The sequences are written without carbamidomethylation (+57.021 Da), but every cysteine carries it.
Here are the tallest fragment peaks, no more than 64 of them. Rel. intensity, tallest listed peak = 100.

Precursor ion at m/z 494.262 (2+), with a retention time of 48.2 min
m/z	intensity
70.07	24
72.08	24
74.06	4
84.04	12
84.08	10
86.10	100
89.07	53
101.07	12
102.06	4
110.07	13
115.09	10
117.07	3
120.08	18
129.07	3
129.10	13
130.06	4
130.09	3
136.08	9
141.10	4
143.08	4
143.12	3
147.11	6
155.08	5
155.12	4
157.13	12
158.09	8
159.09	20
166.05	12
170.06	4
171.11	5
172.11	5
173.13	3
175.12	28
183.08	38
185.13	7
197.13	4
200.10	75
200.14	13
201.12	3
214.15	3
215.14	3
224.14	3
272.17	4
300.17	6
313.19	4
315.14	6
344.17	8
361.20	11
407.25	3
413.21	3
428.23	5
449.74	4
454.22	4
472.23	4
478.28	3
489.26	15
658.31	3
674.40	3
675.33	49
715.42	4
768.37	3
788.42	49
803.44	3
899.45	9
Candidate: AQIWQWR
ID confidence: 0.98
Mods: none
Elemental formula: C47H66N14O10
Calculated mass: 986.5086 Da
Matched intensity: 59%
Organism: Phaeodactylum tricornutum
Neutral mass: 986.509 Da
Ion assignments:
70.07	24	unknown
72.08	24	unknown
74.06	4	unknown
84.04	12	imm(Q-NH3)
84.08	10	unknown
86.10	100	imm(L/I)
89.07	53	unknown
101.07	12	imm(Q)
102.06	4	unknown
110.07	13	unknown
115.09	10	unknown
117.07	3	unknown
120.08	18	unknown
129.07	3	unknown
129.10	13	unknown
130.06	4	unknown
130.09	3	unknown
136.08	9	unknown
141.10	4	unknown
143.08	4	unknown
143.12	3	unknown
147.11	6	unknown
155.08	5	unknown
155.12	4	unknown
157.13	12	unknown
158.09	8	y1-NH3
159.09	20	imm(W)
166.05	12	unknown
170.06	4	unknown
171.11	5	unknown
172.11	5	a2
173.13	3	unknown
175.12	28	y1
183.08	38	b2-NH3
185.13	7	unknown
197.13	4	unknown
200.10	75	b2
200.14	13	unknown
201.12	3	unknown
214.15	3	unknown
215.14	3	unknown
224.14	3	unknown
272.17	4	int IW-CO
300.17	6	int IW
313.19	4	b3
315.14	6	int WQ
344.17	8	y2-NH3
361.20	11	y2
407.25	3	unknown
413.21	3	unknown
428.23	5	int QIW
449.74	4	unknown
454.22	4	unknown
472.23	4	y3-NH3
478.28	3	unknown
489.26	15	y3
658.31	3	y4-NH3
674.40	3	unknown
675.33	49	y4
715.42	4	unknown
768.37	3	unknown
788.42	49	y5
803.44	3	unknown
899.45	9	y6-NH3

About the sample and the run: Material from Phaeodactylum tricornutum was analysed. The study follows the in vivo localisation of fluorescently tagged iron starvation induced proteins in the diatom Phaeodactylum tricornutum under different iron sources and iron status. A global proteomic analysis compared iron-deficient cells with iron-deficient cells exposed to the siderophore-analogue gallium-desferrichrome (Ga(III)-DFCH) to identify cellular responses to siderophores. Sample details: material: cells. The proteins were cleaved with trypsin. Spectrometer: Q Exactive Plus.